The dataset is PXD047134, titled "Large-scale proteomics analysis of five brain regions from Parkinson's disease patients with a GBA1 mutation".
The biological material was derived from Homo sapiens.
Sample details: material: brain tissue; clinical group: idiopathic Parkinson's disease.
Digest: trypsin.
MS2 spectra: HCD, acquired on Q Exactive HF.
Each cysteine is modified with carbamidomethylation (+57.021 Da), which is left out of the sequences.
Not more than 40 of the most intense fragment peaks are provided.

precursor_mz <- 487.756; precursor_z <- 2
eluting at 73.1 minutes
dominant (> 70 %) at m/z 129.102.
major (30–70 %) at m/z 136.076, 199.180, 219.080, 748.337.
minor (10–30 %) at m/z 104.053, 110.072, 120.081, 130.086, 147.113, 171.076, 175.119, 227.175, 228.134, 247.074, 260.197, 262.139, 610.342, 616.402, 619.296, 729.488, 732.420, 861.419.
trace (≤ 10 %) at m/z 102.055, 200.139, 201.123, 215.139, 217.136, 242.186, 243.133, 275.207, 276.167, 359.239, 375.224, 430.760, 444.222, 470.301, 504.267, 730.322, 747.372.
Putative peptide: LLEDELDK
Probability correct: 99%
Formula: C42H71N9O17 | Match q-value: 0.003 | Source protein: Sodium-dependent neutral amino acid transporter SLC6A17 (SLC6A17, Q9H1V8) | Location: 426-433 | Measured neutral mass: 973.497 Da
Peak annotations: immonium E 102.055, y1-H2O 129.102, y1-NH3 130.086, y1 147.113, a2 199.180, b2 227.175, y2 262.139, y3 375.224, y4 504.267, y5 619.296, y6-H2O 730.322, y6 748.337, y7 861.419